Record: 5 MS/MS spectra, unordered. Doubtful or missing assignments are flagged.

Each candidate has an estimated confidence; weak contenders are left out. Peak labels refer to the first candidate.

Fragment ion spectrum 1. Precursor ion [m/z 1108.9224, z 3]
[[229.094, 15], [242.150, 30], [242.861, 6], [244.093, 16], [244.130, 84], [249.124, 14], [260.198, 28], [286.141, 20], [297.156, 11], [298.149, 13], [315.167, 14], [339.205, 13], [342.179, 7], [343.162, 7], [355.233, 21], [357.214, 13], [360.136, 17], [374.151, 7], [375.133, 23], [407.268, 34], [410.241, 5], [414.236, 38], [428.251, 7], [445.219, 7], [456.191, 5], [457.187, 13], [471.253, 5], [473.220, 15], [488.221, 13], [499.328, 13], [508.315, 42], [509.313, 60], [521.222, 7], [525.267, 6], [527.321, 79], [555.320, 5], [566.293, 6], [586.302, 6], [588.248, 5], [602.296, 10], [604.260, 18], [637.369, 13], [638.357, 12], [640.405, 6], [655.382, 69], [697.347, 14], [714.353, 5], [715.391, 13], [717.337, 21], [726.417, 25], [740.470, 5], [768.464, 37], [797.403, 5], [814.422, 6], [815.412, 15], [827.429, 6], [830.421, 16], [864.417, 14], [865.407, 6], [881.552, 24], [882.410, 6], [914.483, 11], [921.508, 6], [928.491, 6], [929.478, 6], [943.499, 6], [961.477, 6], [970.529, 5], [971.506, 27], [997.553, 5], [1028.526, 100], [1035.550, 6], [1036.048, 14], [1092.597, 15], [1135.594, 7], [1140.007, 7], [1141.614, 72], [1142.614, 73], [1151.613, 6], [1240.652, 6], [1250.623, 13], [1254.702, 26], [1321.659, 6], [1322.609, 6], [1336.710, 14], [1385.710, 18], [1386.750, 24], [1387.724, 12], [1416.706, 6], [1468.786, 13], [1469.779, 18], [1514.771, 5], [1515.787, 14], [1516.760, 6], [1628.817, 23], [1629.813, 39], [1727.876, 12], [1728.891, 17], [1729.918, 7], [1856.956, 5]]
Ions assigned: 1028.526 y10, 244.130 internal-DK, 527.321 b5, 1142.614 y11 M+1, 1141.614 y11, 655.382 b6, 509.313 b5-H2O, 508.315 y4, 1629.813 y15, 414.236 b4, 768.464 b7, 407.268 y3, 242.150 internal-IQ, 260.198 y2, 971.506 y9, 1254.702 y12, 726.417 y6, 881.552 b8, 355.233 internal-IQL, 286.141 b3, 1469.779 b13 M+1, 1728.891 y16, 360.136 internal-NNM, 229.094 internal-NN, 815.412 y15²⁺, 473.220 internal-INNM, 1092.597 b10-NH3, 1036.048 b18²⁺, 249.124 internal-FT, 315.167 internal-ADK, 637.369 b6-H2O, 1468.786 b13, 499.328 a5, 357.214 internal-DKI, 638.357 b6-NH3, 914.483 y8, 342.179 internal-INN, 428.251 internal-ADKI, 1514.771 y14, 740.470 a7, 555.320 b10²⁺, 1856.956 y17, 970.529 b17²⁺
First choice: VADKIQLINNMLDKVN[Deamidated]EMIIGGGMAFTFLK (55%) or VADKIQLINNMLDKVNEMIIGGGMAFTFLK isolated at M+1 (35%)
The 1 Da shift has two readings: isotope or deamidation.
Source protein: Phosphoglycerate kinase 1 (PGK1, P00558)
Organism: Homo sapiens

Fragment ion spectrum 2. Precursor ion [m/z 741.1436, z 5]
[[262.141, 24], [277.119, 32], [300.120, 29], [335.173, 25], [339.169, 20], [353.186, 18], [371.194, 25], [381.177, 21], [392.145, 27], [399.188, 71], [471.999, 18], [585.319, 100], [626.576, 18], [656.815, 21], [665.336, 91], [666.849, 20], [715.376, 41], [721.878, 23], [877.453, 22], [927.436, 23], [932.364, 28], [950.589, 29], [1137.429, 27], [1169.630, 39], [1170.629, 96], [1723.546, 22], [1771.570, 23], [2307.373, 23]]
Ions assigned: 585.319 y10²⁺, 1170.629 y10 M+1, 665.336 y11²⁺, 399.188 b4-H2O, 1169.630 y10, 277.119 internal-FE, 300.120 b3-H2O, 392.145 internal-FED, 262.141 y2, 721.878 y12²⁺, 656.815 y11-NH3²⁺
First choice: ESTVFEDLSDEAERDEYELLC[Carbamidomethyl]PDNTRKPVDK isolated at M+2 (60%)

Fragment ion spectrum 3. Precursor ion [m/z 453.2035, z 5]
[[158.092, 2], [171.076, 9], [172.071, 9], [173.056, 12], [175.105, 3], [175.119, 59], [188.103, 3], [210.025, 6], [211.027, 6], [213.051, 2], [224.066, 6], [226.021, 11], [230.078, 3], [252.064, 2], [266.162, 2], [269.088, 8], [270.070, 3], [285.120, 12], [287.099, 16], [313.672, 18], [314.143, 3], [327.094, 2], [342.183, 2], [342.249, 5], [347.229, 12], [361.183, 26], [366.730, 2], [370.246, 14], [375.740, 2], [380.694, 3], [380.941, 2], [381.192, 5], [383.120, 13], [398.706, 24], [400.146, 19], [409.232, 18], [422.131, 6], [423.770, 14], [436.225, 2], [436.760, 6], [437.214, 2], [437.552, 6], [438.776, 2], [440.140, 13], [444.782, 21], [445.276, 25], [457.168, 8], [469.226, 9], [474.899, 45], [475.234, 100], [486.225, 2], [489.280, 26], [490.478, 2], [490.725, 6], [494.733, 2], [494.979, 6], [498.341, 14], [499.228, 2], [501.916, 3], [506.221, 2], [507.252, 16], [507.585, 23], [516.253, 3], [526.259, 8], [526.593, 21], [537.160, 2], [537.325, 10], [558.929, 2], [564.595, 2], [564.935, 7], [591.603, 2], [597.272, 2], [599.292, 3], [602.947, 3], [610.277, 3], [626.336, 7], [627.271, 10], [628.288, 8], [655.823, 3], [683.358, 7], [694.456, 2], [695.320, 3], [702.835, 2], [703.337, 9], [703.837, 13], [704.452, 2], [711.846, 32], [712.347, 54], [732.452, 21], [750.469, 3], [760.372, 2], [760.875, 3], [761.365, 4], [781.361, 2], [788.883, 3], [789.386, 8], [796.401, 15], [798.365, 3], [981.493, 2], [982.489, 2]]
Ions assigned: 175.119 y1, 712.347 y13²⁺ M+1, 474.899 y13³⁺, 711.846 y13²⁺, 489.280 y4, 361.183 y3, 398.706 y7²⁺, 507.585 y14³⁺ M+1, 400.146 b4, 313.672 y5²⁺, 287.099 b3, 507.252 y14³⁺, 796.401 y7, 383.120 b4-NH3, 703.837 y13-NH3²⁺ M+1, 440.140 b5-NH3, 285.120 internal-GNP[Oxidation], 173.056 b2, 171.076 internal-P[Oxidation]G, 703.337 y13-NH3²⁺, 172.071 internal-GN, 526.259 y15³⁺, 269.088 b3-H2O, 457.168 b5, 683.358 y6, 626.336 y5, 760.875 y14²⁺ M+1, 270.070 b3-NH3, 788.883 y15²⁺, 230.078 internal-ND, 982.489 y9 M+1, 266.162 internal-HK, 342.183 y6²⁺, 981.493 y9, 760.372 y14²⁺, 499.228 internal-P[Oxidation]GRDG, 158.092 y1-NH3, 564.595 y16³⁺, 702.835 y13-H2O²⁺, 437.214 y12³⁺
First choice: DGNP[Oxidation]GNDGPP[Oxidation]GRDGQP[Oxidation]GHKGER (70%)

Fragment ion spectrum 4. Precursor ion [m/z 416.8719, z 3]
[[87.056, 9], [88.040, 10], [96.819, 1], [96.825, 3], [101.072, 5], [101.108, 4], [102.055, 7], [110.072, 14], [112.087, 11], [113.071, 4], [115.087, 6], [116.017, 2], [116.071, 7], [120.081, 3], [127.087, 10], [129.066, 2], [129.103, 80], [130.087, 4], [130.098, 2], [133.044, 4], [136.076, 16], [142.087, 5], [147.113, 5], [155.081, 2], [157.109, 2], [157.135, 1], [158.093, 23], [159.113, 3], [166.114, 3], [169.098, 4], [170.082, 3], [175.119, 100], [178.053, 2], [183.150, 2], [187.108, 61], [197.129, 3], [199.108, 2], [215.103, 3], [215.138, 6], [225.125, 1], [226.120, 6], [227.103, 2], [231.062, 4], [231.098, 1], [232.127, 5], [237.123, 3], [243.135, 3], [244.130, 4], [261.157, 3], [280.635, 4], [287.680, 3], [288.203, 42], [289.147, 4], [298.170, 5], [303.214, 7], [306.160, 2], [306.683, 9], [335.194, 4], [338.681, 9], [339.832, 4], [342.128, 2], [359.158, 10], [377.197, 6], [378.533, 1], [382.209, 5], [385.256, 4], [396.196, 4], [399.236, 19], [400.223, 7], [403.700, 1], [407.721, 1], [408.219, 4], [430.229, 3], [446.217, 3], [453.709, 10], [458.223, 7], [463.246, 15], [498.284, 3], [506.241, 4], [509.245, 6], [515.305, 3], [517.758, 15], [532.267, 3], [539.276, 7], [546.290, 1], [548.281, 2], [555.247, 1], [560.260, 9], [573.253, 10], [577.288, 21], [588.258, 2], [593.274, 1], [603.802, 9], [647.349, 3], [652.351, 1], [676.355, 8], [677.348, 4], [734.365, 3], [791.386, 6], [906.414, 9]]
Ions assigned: 175.119 y1, 187.108 a2, 158.093 y1-NH3, 577.288 y4, 463.246 y3, 517.758 y8²⁺, 112.087 imm R-NH3, 359.158 internal-KN[Deamidated]D, 88.040 a1, 453.709 y7²⁺, 573.253 b5, 338.681 y5²⁺, 560.260 y4-NH3, 87.056 imm N, 906.414 y7, 676.355 y5, 303.214 y2, 458.223 b4, 509.245 y8-NH3²⁺, 791.386 y6, 232.127 y3²⁺, 244.130 internal-KN[Deamidated], 231.062 internal-N[Deamidated]D, 396.196 y6²⁺, 101.108 imm K, 133.044 imm C(cam), 289.147 y4²⁺, 280.635 y4-NH3²⁺, 215.103 b2, 430.229 a4, 446.217 y3-NH3, 157.109 y1-H2O, 378.533 y9³⁺, 555.247 b5-H2O
First choice: DVKN[Deamidated]DVNC[Carbamidomethyl]KR (99%)
Modifications: deamidation on N4 and carbamidomethylation on C8
Source protein: Myosin light chain kinase, smooth muscle (MYLK, Q15746)
Organism: Homo sapiens

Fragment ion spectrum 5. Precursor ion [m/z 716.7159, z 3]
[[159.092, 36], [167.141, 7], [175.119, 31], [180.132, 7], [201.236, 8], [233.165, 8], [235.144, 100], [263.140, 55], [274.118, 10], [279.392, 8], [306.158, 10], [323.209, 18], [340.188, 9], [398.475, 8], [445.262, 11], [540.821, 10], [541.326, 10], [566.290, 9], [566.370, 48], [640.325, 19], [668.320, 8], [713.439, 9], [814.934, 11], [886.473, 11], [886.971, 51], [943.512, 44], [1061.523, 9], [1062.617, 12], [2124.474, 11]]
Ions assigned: 235.144 a2, 263.140 b2, 886.971 y15²⁺, 943.512 y16²⁺, 159.092 imm W, 175.119 y1, 640.325 y5-NH3, 1062.617 y9-NH3, 445.262 y3, 814.934 y13²⁺, 274.118 internal-WS, 340.188 internal-Q[Deamidated]PL
First choice: VYIGSFWSQ[Deamidated]PLLVPDNRR (30%) or VYIGSFWSQPLLVPDN[Deamidated]RR (25%)
The doubt is over which residue is modified.

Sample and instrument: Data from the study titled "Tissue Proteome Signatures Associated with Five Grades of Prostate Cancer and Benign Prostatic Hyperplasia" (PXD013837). Derived from Homo sapiens. Proteins were cut into peptides with trypsin. Run on Q Exactive, fragmented with HCD.